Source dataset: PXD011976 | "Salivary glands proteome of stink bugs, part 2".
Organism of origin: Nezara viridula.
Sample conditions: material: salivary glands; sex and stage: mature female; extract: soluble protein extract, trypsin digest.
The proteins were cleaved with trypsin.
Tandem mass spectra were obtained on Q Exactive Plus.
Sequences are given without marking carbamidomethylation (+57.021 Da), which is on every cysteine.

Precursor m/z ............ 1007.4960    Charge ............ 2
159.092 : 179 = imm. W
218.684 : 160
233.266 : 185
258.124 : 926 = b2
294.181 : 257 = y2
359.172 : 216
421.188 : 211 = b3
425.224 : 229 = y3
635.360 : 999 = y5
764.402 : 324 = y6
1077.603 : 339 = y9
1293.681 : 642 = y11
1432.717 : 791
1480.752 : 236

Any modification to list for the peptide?
Nope.

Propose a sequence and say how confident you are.
WAYNWSESLLEPIMFK (99%)